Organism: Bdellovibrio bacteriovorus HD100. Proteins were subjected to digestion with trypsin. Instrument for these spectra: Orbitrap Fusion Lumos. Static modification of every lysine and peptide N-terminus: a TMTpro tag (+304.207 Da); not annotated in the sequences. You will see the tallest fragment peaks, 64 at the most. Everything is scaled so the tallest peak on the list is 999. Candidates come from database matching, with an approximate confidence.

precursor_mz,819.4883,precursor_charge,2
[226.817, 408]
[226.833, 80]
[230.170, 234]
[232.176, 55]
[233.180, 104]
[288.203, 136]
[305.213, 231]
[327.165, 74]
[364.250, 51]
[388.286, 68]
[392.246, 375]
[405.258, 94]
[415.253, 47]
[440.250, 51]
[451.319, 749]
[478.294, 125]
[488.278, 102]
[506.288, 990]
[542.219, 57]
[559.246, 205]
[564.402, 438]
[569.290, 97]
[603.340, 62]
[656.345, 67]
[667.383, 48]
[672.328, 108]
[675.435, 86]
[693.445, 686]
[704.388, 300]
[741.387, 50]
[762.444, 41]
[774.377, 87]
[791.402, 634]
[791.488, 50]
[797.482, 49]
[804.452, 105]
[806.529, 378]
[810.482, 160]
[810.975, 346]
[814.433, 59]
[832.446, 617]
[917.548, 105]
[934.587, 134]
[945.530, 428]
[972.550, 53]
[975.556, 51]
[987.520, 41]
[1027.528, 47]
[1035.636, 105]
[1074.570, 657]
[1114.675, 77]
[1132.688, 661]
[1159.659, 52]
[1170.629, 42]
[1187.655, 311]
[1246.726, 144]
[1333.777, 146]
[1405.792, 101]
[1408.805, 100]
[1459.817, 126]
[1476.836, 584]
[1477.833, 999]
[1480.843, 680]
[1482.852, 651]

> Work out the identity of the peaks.
intact tag at 305.213 | internal PTQ at 327.165 | a1+ at 364.250 | b1+ at 392.246 | internal PTQI at 440.250 | y1+ at 451.319 | a2+ at 478.294 | b2-H2O+ at 488.278 | b2+ at 506.288 | y2+ at 564.402 | internal PTQIE at 569.290 | b3+ at 603.340 | y3-H2O+ at 675.435 | y3+ at 693.445 | b4+ at 704.388 | a5+ at 804.452 | y4+ at 806.529 | p-H2O++ at 810.482 | p-NH3++ at 810.975 | b5-H2O+ at 814.433 | b5+ at 832.446 | y5+ at 934.587 | b6+ at 945.530 | y6+ at 1035.636 | b7+ at 1074.570 | y7-H2O+ at 1114.675 | y7+ at 1132.688 | a8+ at 1159.659 | b8-NH3+ at 1170.629 | b8+ at 1187.655 | y8+ at 1246.726

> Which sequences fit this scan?
- SNPTQIEIK (confidence 99%)

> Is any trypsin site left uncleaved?
It has none.

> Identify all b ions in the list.
b1, b2, b3, b4, b5, b6, b7 and b8.